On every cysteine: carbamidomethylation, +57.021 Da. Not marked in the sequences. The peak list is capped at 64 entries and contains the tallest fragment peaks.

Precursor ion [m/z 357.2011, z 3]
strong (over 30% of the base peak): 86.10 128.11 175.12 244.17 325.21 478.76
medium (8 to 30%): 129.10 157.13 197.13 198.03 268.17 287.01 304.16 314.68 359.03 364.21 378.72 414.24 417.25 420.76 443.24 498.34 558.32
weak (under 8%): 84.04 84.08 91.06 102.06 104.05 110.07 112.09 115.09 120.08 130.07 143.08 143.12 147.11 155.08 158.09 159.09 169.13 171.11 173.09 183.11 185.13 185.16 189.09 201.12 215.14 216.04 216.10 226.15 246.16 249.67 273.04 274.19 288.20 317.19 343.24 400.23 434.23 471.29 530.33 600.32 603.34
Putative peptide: LAERWPAAR
Reliability: 99%
Mods: none; Formula: C48H76N16O12; Cleavages seen: 8 of 8; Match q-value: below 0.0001; From protein: Helicase (FRAAL0248, Q0RU19); Protein positions: 1025-1033; Taxon: Frankia alni; Precursor neutral mass: 1068.581 Da
Annotated peaks:
| m/z | ion |
|---|---|
| 175.12 | y1 |
| 246.16 | y2 |
| 317.19 | y3 |
| 414.24 | y4 |
| 600.32 | y5 |
| 378.72 | y6^2 |
| 443.24 | y7^2 |
| 478.76 | y8^2 |
| 185.13 | b2 |
| 158.09 | y1-NH3 |
| 434.23 | y7-H2O^2 |
| 157.13 | a2 |
| 115.09 | int AA-CO |
| 143.08 | int AA |
| 84.04 | E-H2O immonium |
| 86.10 | L/I immonium |
| 102.06 | E immonium |
| 112.09 | R-NH3 immonium |
| 159.09 | W immonium |

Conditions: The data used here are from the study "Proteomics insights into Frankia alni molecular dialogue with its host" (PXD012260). Sample origin: Frankia alni ACN14a. Recorded for this sample: strain: ACN14a. Cleavage enzyme: trypsin. Tandem mass spectra were obtained on Q Exactive.